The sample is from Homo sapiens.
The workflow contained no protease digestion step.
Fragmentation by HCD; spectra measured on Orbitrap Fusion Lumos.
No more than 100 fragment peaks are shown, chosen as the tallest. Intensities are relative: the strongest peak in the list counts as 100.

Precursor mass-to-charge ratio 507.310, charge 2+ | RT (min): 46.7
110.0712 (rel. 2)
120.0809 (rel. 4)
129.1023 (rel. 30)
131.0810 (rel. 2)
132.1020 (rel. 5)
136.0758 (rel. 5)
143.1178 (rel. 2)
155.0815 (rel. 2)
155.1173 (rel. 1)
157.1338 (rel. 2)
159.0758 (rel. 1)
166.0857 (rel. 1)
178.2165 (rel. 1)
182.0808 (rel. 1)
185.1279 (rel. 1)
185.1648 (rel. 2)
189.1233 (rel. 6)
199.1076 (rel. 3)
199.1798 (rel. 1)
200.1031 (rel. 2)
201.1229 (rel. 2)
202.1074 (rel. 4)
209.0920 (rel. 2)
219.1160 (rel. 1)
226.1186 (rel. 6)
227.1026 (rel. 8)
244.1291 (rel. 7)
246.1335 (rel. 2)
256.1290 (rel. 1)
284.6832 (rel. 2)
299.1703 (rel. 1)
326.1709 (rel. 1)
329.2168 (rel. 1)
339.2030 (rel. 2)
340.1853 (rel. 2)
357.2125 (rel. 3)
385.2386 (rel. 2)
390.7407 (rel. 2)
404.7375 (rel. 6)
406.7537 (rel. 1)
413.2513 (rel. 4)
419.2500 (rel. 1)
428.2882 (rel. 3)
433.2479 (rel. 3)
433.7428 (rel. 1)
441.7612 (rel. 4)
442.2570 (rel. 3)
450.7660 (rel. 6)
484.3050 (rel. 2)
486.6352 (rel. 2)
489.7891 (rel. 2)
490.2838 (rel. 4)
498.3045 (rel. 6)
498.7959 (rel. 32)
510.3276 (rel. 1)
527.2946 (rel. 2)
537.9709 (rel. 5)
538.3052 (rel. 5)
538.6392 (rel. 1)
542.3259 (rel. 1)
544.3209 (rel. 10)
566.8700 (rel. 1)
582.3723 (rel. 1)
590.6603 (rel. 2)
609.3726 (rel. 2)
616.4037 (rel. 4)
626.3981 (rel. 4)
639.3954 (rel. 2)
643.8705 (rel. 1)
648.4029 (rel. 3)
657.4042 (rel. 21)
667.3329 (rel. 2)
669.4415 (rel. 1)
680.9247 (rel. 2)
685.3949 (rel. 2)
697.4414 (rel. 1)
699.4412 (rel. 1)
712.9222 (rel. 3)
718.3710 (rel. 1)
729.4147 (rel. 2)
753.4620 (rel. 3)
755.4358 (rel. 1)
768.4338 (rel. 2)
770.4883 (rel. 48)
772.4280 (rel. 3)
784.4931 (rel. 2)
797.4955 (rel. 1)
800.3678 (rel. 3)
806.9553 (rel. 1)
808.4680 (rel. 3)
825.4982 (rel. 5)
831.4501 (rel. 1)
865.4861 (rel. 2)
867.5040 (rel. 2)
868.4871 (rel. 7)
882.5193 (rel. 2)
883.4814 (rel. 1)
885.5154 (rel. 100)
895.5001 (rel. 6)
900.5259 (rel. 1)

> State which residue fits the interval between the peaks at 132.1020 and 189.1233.
With a residue mass of 57.0215, glycine (G) matches the gap of 57.0213.

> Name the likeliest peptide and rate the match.
1. KDLLRAQGL: high

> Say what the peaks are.
y1: 132.1020
y2: 189.1233
internal AQ: 200.1031
b2-H2O: 226.1186
b2-NH3: 227.1026
b2: 244.1291
y3-H2O: 299.1703
a3: 329.2168
b3-H2O: 339.2030
b3-NH3: 340.1853
b3: 357.2125
b7-NH3^2: 404.7375
b7^2: 413.2513
b8-NH3^2: 433.2479
b8^2: 441.7612
parent-H2O^2: 498.3045
parent-NH3^2: 498.7959
y5-NH3: 527.2946
y5: 544.3209
b5-NH3: 609.3726
b5: 626.3981
y6: 657.4042
a6: 669.4415
b6: 697.4414
y7-NH3: 753.4620
y7: 770.4883
a7: 797.4955
b7-NH3: 808.4680
b7: 825.4982
b8-NH3: 865.4861
y8-H2O: 867.5040
y8-NH3: 868.4871
b8: 882.5193
y8: 885.5154